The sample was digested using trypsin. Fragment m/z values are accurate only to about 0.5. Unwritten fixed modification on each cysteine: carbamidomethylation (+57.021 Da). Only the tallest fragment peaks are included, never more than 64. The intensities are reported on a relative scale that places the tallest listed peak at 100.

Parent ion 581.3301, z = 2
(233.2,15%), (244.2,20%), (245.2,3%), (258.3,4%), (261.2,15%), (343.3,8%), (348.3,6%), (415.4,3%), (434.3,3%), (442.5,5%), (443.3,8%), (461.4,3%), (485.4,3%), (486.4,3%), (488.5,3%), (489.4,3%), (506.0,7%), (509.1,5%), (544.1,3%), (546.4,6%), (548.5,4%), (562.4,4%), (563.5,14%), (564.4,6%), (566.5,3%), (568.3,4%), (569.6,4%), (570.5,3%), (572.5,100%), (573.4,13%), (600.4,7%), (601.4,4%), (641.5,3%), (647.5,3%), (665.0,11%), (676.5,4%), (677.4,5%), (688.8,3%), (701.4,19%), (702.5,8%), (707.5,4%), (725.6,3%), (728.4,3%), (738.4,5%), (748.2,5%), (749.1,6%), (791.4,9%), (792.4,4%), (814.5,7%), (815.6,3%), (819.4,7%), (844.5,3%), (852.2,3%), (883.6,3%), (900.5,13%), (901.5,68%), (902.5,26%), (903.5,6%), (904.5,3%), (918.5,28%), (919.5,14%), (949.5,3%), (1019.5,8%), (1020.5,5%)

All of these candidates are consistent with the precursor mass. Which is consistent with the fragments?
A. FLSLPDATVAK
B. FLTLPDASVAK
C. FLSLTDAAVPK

Choice C (FLSLTDAAVPK). The b and y ion matches total 8 for A, 3 for B and 15 for C.

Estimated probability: 99%
Fragment ions: a2+ 233.2, y2+ 244.2, b2+ 261.2, y3+ 343.3, b3+ 348.3, b4-H2O+ 443.3, b4+ 461.4, y5+ 485.4, b5+ 562.4, prec-H2O++ 572.5, y6+ 600.4, b6+ 677.4, y7+ 701.4, y7+ M+1 702.5, a8+ 791.4, y8+ 814.5, y8+ M+1 815.6, y9-H2O+ 883.6, b9-H2O+ 900.5, y9+ 901.5, y9+ M+1 902.5, b9+ 918.5, b9+ M+1 919.5